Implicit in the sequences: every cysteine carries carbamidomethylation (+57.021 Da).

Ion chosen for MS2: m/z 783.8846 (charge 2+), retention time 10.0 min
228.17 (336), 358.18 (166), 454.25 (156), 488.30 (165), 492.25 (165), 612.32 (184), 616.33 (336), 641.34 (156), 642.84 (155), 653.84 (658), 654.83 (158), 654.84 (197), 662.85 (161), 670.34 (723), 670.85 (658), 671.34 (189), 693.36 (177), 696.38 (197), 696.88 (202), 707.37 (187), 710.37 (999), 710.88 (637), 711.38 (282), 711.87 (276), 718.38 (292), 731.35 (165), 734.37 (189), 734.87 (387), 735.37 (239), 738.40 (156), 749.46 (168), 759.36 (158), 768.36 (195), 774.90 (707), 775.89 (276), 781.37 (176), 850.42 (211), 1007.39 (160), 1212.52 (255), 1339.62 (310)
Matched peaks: 492.25 y5, 850.42 y8 +KTE, 1339.62 y12, 670.34 y12^2, 734.37 y13^2 +Q, 228.17 b2 +VQ, 616.33 b5 +KME, 653.84 b12^2, 710.37 b13^2 +I, 774.90 p-H2O^2
Call: VQKMETKTESSGIE (confidence 99%)
Modified residues: none | Formula: C64H111N17O26S | Theoretical neutral mass: 1565.7607 Da | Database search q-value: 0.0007 | Protein's organism: Homo sapiens | Specificity: one end was not made by the enzyme | Residues the ladder does not order: K3-E5, K7-E9, S10-G12

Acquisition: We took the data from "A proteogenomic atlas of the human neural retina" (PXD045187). The sample is from Homo sapiens. The sample: material: neural retina; clinical group: healthy (no visual impairment). The peptides result from digestion with chymotrypsin. Acquired on timsTOF Pro 2. The fragment scans are low resolution (about ±0.5 m/z).